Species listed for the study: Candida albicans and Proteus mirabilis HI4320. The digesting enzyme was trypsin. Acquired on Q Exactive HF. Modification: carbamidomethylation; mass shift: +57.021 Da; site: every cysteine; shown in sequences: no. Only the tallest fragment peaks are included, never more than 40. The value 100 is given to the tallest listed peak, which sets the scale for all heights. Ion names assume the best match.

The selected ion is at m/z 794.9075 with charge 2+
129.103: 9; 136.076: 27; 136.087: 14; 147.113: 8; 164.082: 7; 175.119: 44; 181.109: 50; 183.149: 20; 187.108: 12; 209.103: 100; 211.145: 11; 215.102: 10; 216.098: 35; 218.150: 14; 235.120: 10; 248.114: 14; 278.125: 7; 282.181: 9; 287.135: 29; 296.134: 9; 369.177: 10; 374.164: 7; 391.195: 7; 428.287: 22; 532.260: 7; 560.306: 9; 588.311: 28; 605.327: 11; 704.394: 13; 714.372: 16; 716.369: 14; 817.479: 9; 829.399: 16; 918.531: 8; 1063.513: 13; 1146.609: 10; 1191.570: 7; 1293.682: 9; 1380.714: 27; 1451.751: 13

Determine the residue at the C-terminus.
Arginine, symbol R.

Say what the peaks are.
175.12 [y1]; 181.11 [a2]; 209.10 [b2]; 216.10 [int. NT]; 278.13 [b3-H2O]; 296.13 [b3]; 374.16 [y3-NH3]; 391.20 [y3]; 605.33 [y5]; 704.39 [y6]; 817.48 [y7]; 918.53 [y8]; 1146.61 [y10]; 1293.68 [y11]; 1380.71 [y12]; 1451.75 [y13]

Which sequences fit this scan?
1. HASFNNTIVTITDR 99%

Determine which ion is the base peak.
You are looking at b2 at m/z 209.103, which corresponds to the first 2 residues (HA), charge 1+.

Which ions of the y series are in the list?
y1, y3, y5, y6, y7, y8, y10, y11, y12 and y13.